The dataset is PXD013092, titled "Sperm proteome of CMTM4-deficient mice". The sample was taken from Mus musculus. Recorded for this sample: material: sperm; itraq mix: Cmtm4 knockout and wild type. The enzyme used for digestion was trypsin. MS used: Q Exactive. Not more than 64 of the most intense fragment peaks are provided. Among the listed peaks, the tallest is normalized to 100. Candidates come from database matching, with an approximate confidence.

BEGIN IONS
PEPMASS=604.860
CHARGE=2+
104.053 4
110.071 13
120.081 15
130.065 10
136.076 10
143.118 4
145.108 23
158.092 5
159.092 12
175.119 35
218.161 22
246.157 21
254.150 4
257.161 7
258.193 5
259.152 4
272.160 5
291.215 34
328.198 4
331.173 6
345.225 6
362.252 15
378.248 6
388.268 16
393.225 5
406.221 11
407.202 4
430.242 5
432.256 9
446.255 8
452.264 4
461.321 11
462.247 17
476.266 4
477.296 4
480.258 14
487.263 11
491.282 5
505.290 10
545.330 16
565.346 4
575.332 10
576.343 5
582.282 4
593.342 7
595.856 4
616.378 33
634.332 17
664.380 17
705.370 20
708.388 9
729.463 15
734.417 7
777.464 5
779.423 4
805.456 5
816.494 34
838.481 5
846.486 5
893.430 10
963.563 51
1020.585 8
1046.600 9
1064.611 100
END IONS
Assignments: 175.119 -> y1 +R, 345.225 -> y3 +AV, 432.256 -> y4 +S, 616.378 -> y6 +AL, 729.463 -> y7 +I, 816.494 -> y8 +S, 963.563 -> y9 +F, 246.157 -> b1 +(itraq4)-T, 393.225 -> b2 +F, 480.258 -> b3 +S, 593.342 -> b4 +I, 664.380 -> b5 +A, 777.464 -> b6 +L, 158.092 -> y1-NH3, 257.161 -> y2-NH3, 328.198 -> y3-NH3, 462.247 -> b3-H2O, 575.332 -> b4-H2O, 846.486 -> b7-H2O, 218.161 -> a1, 452.264 -> a3, 565.346 -> a4, 595.856 -> prec-H2O²⁺, 254.150 -> internal SIA-H2O, 272.160 -> internal SIA, 120.081 -> imm. F, 145.108 -> tag ion
Peptide: (itraq4)-TFSIALSAVR [very high]
PTMs: an iTRAQ 4-plex tag on the N-terminus; Chemical formula: C52[13C]3H93N14[15N]O15; Explained intensity: 47%; Bonds covered: 8 of 9; Protein: Neuroblastoma amplified sequence (Nbas, E9Q411); Residues: 2344-2353; Species: Mus musculus; Precursor neutral mass: 1207.705 Da; Stretches of unproven order: A8-V9